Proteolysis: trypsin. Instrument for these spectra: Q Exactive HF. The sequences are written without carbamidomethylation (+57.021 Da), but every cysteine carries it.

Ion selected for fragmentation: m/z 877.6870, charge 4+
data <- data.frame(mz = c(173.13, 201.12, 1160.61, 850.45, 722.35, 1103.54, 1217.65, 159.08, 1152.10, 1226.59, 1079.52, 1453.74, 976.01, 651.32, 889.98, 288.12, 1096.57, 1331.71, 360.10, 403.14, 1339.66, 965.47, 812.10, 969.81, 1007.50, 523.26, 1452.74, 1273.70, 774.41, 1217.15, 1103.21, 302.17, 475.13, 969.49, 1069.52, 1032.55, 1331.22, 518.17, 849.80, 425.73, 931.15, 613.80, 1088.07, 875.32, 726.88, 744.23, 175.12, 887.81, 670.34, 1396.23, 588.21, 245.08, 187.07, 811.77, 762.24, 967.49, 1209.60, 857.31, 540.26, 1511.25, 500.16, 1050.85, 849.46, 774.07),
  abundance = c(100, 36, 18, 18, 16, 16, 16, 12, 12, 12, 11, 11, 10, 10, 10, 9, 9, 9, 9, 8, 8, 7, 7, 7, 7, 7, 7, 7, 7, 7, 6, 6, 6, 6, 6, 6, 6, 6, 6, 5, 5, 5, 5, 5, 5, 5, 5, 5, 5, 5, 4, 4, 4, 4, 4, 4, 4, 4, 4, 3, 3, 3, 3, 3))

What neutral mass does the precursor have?
With 1.00728 as the proton mass, (m/z − 1.00728) × 4 = 3506.719 Da.

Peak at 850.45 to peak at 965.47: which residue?
The separation is 115.02, consistent with aspartate (D) at residue mass 115.03.

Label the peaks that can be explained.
{"175.12": "y1", "523.26": "y4", "651.32": "y5", "722.35": "y6", "850.45": "y7", "425.73": "y7(2+)", "965.47": "y8", "1079.52": "y9", "540.26": "y9(2+)", "1226.59": "y10", "613.80": "y10(2+)", "1339.66": "y11", "670.34": "y11(2+)", "1452.74": "y12", "726.88": "y12(2+)", "889.98": "y15(2+)", "976.01": "y17(2+)", "1032.55": "y18(2+)", "1096.57": "y19(2+)", "1160.61": "y20(2+)", "774.07": "y20(3+)", "1217.15": "y21(2+)", "811.77": "y21(3+)", "1273.70": "y22(2+)", "849.46": "y22(3+)", "887.81": "y23(3+)", "1007.50": "y26(3+)", "1069.52": "y28(3+)", "1103.21": "y29(3+)", "201.12": "b2", "302.17": "b3", "967.49": "y17-NH3(2+)", "1088.07": "y19-NH3(2+)", "1152.10": "y20-NH3(2+)", "173.13": "a2", "159.08": "int TG", "187.07": "int GE", "245.08": "int ED", "288.12": "int TGE", "360.10": "int EDD", "403.14": "int TGED", "475.13": "int DDED", "774.41": "y20(3+)+i", "812.10": "y21(3+)+i", "849.80": "y22(3+)+i", "1103.54": "y29(3+)+i", "1217.65": "y21(2+)+i", "1453.74": "y12+i"}

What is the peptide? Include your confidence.
TVTGEDDEDLIQQIGDRAVILFNDKAQGYQR
Match probability: 99%

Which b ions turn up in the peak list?
b2 and b3.

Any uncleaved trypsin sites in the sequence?
2, after R17 and K25.